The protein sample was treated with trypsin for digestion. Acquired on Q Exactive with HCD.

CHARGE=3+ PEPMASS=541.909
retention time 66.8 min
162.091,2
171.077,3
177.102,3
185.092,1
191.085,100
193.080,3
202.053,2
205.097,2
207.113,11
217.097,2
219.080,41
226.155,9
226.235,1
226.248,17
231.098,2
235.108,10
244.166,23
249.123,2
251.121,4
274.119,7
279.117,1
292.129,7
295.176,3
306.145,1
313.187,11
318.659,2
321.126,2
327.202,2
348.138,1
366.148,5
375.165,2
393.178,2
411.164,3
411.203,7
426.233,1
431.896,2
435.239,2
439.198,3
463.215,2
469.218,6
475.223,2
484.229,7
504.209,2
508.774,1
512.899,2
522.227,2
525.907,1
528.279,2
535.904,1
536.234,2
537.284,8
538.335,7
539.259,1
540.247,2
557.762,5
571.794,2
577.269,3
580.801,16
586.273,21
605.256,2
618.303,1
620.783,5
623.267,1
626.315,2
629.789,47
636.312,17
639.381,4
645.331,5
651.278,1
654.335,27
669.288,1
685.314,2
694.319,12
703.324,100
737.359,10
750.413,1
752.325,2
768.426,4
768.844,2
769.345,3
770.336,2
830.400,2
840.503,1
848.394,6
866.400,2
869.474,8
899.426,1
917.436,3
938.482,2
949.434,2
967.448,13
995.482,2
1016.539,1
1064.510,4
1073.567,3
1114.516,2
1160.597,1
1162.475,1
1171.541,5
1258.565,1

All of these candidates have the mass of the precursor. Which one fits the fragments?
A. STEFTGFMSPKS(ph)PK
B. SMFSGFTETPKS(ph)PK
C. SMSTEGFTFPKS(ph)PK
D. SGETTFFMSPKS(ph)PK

SMFSGFTETPKS(ph)PK, labeled B.

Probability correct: 99%
Fragment matches:
ion	m/z
y(2)	244.166
y(3)	411.164
y(4)	539.259
y(5)	636.312
y(5)++	318.659
y(6)	737.359
y(7)	866.400
y(8)	967.448
y(8)++	484.229
y(9)	1114.516
y(9)++	557.762
y(10)	1171.541
y(10)++	586.273
y(11)	1258.565
y(11)++	629.789
y(12)++	703.324
y(12)+++	469.218
y(13)++	768.844
y(13)+++	512.899
b(2)	219.080
b(3)	366.148
y(2)-H2O	226.155
y(3)-H3PO4	313.187
y(4)-NH3	522.227
y(5)-H3PO4	538.335
y(5)-H2O	618.303
y(6)-H3PO4	639.381
y(7)-H3PO4	768.426
y(7)-H2O	848.394
y(8)-H3PO4	869.474
y(8)-H2O	949.434
y(8)-H3PO4++	435.239
y(8)-H2O++	475.223
y(9)-H3PO4	1016.539
y(9)-H3PO4++	508.774
y(10)-H3PO4	1073.567
y(10)-H3PO4++	537.284
y(10)-H2O++	577.269
y(11)-H3PO4	1160.597
y(11)-H3PO4++	580.801
y(11)-H2O++	620.783
y(12)-H3PO4++	654.335
y(12)-H2O++	694.319
b(3)-H2O	348.138
a(2)	191.085
prec-H2O+++	535.904
prec-NH3+++	536.234
int(GF-CO)	177.102
int(GF)	205.097
int(FS-CO)	207.113
int(FS-H2O)	217.097
int(TE)	231.098
int(FS)	235.108
int(FT)	249.123
int(MF-CO)	251.121
int(FSG-H2O)	274.119
int(MF)	279.117
int(FSG)	292.129
int(GFT)	306.145
int(TPK)	327.202
int(SGFT)	393.178
int(FSGF)	439.198
y(13)++ isotope	769.345